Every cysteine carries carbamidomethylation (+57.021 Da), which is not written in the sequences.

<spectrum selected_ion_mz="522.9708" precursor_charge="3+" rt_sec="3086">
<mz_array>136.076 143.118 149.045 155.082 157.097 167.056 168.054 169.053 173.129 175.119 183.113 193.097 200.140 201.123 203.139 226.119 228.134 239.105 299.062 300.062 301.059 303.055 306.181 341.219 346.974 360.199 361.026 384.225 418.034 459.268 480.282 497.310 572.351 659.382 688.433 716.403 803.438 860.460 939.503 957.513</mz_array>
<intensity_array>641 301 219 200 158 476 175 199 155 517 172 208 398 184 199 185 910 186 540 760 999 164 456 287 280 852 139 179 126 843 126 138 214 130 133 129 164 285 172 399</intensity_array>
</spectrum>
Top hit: GVINILPGSGSLVGQR - 99%
Modified residues: none
Monoisotopic mass: 1565.8889 Da
Precursor error: +1.0 ppm
Explained intensity: 35%
Bond coverage: 12 of 15
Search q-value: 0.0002
Species: Equus caballus
Order not fixed by the main ion series: G1-V2, I3-N4, G14-Q15
Fragment ions: 157.097 b2; 175.119 y1; 341.219 internal INI; 360.199 y3; 384.225 b4; 459.268 y4; 480.282 b5-NH3; 497.310 b5; 572.351 y5; 659.382 y6; 716.403 y7; 803.438 y8; 860.460 y9; 939.503 y10-H2O; 957.513 y10

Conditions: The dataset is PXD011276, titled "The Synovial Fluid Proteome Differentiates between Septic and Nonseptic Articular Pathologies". Derived from Equus caballus. Sample details: material: synovial fluid; health: healthy; collection: post mortem, abattoir; extract: ProteoMiner low-abundance protein enrichment, on-bead tryptic digest. Digestion enzyme: trypsin. Instrument | Q Exactive.